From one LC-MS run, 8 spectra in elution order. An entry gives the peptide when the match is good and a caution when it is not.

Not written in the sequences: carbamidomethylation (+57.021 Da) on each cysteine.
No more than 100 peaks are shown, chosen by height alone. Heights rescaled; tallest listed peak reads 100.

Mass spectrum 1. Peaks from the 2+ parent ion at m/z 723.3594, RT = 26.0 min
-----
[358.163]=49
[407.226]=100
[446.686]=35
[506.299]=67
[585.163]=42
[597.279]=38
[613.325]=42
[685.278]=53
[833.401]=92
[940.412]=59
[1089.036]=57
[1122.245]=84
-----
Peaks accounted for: 407.23 is y3; 506.30 is y4; 833.40 is y7; 940.41 is b8
Proposed peptide: VYVNHPDDVPYK (prob. 0.90)
Error: +3.8 ppm | Measured neutral mass: 1444.704 Da

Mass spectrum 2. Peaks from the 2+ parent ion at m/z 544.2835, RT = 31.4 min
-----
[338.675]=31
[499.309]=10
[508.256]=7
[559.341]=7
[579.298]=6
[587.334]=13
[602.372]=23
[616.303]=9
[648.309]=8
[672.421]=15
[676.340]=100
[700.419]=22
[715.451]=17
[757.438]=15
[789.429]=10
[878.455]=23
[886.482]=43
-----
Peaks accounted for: 338.68 is y6++; 508.26 is y4; 579.30 is y5; 676.34 is y6; 789.43 is y7; 886.48 is y8
Proposed peptide: NSPLPAAFDR (prob. 0.99)
Error: +6.1 ppm | Measured neutral mass: 1086.552 Da

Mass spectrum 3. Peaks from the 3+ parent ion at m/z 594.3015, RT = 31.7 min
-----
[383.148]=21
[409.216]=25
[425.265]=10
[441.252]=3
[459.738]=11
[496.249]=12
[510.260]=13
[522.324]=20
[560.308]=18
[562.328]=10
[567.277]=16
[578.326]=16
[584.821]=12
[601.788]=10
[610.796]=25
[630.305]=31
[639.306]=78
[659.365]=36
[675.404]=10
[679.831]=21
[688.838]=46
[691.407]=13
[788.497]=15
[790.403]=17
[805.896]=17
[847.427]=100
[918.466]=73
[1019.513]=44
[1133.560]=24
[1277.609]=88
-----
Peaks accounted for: 409.22 is y3; 459.74 is y8++; 510.26 is y9++; 567.28 is y10++; 601.79 is y11-H2O++; 610.80 is y11++; 630.31 is b13++; 639.31 is y12++; 659.37 is y5; 679.83 is y13-H2O++; 688.84 is y13++; 790.40 is y6; 805.90 is y15++; 847.43 is y7; 918.47 is y8; 1019.51 is y9; 1133.56 is y10; 1277.61 is y12
Proposed peptide: AVSFVGSNTAGMHIYAR (prob. 0.99)
Error: +5.6 ppm | Measured neutral mass: 1779.883 Da

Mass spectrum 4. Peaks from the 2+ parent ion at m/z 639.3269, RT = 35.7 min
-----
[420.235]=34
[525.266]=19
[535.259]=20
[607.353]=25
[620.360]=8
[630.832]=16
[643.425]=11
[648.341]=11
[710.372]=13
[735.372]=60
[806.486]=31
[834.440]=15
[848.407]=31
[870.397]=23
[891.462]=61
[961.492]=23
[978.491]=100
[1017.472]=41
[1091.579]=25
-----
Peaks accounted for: 525.27 is b6-H2O; 535.26 is y4; 648.34 is y5; 735.37 is y6; 834.44 is y7; 891.46 is y8; 978.49 is y9; 1091.58 is y10
Proposed peptide: GELSGVSLDWSK (prob. 0.99)
Error: +7.3 ppm | Protein match: Phosphoribosylamine--glycine ligase, chloroplastic (PUR2, P52420) | Measured neutral mass: 1276.639 Da

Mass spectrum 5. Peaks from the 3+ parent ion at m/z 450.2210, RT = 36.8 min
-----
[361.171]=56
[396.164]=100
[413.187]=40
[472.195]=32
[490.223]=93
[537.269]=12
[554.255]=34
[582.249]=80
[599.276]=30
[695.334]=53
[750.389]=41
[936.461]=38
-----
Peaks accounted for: 396.16 is b3-NH3; 413.19 is b3; 490.22 is y4; 537.27 is y8++; 582.25 is b4-NH3; 599.28 is b4; 695.33 is b5-NH3; 750.39 is y6; 936.46 is y7
Proposed peptide: QFHWLFEDAR (prob. 0.90)
Error: +3.8 ppm | Measured neutral mass: 1347.641 Da

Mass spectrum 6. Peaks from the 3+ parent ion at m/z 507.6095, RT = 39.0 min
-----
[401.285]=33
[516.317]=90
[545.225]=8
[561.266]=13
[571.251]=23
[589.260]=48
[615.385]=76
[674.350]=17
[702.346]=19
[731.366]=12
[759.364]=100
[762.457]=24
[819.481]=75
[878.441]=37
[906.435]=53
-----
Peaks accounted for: 516.32 is y4; 615.39 is y5; 759.36 is b6; 762.46 is y6; 878.44 is a7; 906.44 is b7
Proposed peptide: EWSKLDFVQLQK (prob. 0.90)
Error: +2.1 ppm | Protein match: Uncharacterized protein (At5g04267, B3H5Q8) | Measured neutral mass: 1519.807 Da

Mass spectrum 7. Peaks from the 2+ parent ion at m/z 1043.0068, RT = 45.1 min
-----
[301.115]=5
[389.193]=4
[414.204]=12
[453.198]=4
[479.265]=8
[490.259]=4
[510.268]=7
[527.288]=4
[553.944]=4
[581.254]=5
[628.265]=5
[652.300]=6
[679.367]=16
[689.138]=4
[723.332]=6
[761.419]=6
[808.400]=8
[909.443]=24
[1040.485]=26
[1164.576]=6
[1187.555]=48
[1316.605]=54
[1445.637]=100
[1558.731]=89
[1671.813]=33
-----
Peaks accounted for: 301.12 is internal NGE; 414.20 is b4; 510.27 is b5-NH3; 527.29 is b5; 679.37 is y6; 723.33 is y12++; 808.40 is y7; 909.44 is y8; 1040.49 is y9; 1187.56 is y10; 1316.61 is y11; 1445.64 is y12; 1558.73 is y13; 1671.81 is y14
Proposed peptide: LNGELLEEFMTENFTAAR (prob. 0.90)
Error: +5.1 ppm | Measured neutral mass: 2083.999 Da

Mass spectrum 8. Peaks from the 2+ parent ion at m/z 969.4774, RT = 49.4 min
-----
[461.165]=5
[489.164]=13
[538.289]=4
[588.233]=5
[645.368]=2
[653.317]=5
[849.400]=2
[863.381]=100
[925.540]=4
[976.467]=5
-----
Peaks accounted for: 863.38 is b8; 976.47 is b9
Proposed peptide: QKTTTGMDLVFSHESEK (prob. 0.60); or something else (prob. 0.40)
Measured neutral mass: 1936.940 Da

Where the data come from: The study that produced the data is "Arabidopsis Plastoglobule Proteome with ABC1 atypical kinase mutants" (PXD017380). The biological source of the sample is Arabidopsis thaliana. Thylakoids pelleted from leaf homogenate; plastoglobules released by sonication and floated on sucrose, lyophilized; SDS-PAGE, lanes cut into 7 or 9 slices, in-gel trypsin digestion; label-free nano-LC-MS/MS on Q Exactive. The sample: strain: Col-0; time: 2.5 weeks growth; medium: soil, 16 hour photoperiod. The proteins were cleaved with trypsin. Run on Q Exactive.